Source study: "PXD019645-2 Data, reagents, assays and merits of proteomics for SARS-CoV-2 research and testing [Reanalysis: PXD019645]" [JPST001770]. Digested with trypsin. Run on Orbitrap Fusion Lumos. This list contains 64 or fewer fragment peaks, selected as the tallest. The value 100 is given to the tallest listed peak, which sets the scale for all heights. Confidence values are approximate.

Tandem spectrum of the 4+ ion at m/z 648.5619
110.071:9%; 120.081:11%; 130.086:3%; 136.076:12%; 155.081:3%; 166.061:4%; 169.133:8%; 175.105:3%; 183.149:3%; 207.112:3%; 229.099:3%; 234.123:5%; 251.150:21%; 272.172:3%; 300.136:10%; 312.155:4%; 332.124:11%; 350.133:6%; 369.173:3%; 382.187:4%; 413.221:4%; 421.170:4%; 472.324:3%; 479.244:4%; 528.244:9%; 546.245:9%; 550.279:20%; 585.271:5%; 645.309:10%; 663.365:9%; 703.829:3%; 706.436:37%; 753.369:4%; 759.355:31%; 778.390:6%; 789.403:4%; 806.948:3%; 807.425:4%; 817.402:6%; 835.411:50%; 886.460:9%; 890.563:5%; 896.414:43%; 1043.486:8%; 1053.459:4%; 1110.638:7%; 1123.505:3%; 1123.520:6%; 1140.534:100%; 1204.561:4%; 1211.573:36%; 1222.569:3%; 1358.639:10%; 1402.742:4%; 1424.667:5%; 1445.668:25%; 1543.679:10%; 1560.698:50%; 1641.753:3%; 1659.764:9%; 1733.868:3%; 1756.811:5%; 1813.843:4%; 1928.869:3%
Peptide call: LHPMAIDGPVDSFAPFHNVNC(+57.02)PR
P(correct): 99%
Other possibilities: none found
Chemical formula: C115H171N33O32S2; Error: -0.9 ppm; Intensity explained: 79%; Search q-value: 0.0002; Order not fixed by the main ion series: L1-H2, P3-M4, N20-C21, P22-R23
Peak identities:
mz,ion
110.071,immonium H
120.081,immonium F
155.081,internal GP
229.099,internal PM
251.150,b2
272.172,y2
300.136,internal PMA
312.155,internal PVD
332.124,internal DSF-H2O
350.133,internal DSF
369.173,internal DGPV
382.187,internal PFH
413.221,internal PMAI
421.170,internal DSFA
479.244,b4
528.244,internal PMAID
546.245,y4
550.279,b5
585.271,internal PMAIDG
645.309,y5
663.365,b6
759.355,y6
778.390,b7
817.402,b8-H2O
835.411,b8
896.414,y7
1043.486,y8
1123.505,y9-NH3
1140.534,y9
1211.573,y10
1358.639,y11
1445.668,y12
1543.679,y13-NH3
1560.698,y13
1641.753,y14-H2O
1659.764,y14
1756.811,y15
1813.843,y16
1928.869,y17